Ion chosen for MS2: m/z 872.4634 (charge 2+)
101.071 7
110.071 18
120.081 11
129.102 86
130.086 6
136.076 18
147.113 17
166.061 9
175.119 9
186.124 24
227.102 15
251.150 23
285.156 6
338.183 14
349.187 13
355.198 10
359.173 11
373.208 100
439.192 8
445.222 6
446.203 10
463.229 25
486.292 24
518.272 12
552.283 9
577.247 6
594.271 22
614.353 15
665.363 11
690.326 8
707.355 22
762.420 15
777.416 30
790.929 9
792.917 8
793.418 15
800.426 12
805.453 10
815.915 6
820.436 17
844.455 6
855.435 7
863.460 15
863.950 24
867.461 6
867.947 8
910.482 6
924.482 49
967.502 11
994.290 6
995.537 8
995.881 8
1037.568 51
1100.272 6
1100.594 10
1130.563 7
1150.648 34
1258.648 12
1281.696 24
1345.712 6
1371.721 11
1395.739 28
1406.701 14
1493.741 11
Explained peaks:
ion	m/z
Q immonium	101.071
F immonium	120.081
y1-18	129.102
y1-17	130.086
Y immonium	136.076
y1	147.113
GK internal	186.124
PE internal	227.102
b3	349.187
y3-18	355.198
NML internal	359.173
y3	373.208
b4-18	445.222
b4-17	446.203
b4	463.229
y4	486.292
LFYQ internal	552.283
b5-17	577.247
b5	594.271
y5	614.353
b6-17	690.326
b6	707.355
y12(2+)	762.420
y6	777.416
y13(2+)	790.929
b7	820.436
precursor-18(2+)	863.460
precursor-17(2+)	863.950
y7	924.482
b8	967.502
y8	1037.568
b9	1130.563
y9	1150.648
y10	1281.696
b11	1371.721
y11	1395.739
Candidate: YGKNMLLFYQLPEK
Match confidence: secure
Molecular formula: C83H126N18O21S; Theoretical neutral mass: 1742.9066 Da; Bonds covered: 12 of 13; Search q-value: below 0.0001; Protein: Methyltransferase (Amuc_0475, B2UNU3); Protein positions: 178-191

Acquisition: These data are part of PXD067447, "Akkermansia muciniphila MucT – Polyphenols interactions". Sampled organism(s): Akkermansia muciniphila ATCC BAA-835. Recorded for this sample: strain: MucT (ATCC BAA-835); material: cells; medium: basal medium; treatment: vehicle control; time: 21 h. Digestion of the proteins employed trypsin. Acquisition: HCD on Orbitrap Exploris 480.